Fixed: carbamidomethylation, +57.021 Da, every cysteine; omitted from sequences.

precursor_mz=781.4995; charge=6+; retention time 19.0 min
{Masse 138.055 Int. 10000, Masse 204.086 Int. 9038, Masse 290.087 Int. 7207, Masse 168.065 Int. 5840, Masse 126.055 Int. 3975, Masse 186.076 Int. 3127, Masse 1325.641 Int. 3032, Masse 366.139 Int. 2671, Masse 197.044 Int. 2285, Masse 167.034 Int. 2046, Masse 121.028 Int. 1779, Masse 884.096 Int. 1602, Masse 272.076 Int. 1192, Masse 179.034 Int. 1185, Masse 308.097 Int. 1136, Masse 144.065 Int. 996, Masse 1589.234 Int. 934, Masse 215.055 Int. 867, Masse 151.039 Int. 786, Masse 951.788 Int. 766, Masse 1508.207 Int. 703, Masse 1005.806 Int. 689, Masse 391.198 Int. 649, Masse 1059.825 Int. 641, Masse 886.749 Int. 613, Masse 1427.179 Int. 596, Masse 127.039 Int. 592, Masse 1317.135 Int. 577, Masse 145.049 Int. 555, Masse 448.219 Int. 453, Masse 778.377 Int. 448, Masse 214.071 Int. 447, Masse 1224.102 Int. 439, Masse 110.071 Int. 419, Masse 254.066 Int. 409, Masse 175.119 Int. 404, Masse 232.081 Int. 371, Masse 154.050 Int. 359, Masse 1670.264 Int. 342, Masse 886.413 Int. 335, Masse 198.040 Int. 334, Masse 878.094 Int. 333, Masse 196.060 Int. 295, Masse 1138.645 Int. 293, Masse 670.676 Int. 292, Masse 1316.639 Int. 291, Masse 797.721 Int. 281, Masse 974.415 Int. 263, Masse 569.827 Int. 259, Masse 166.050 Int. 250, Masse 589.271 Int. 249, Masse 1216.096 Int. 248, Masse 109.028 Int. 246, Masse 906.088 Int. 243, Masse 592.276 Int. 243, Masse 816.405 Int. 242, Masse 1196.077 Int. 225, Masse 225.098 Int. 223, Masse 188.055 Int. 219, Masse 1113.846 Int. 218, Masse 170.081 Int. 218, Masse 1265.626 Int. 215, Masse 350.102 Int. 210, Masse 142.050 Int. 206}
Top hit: no confident match
Measured neutral mass: 4682.953 Da

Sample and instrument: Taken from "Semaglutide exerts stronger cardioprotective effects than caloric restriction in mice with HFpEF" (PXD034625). The sample analysed here came from Mus musculus. The sample: material: blood plasma. Digested with trypsin. Precursors were fragmented using HCD.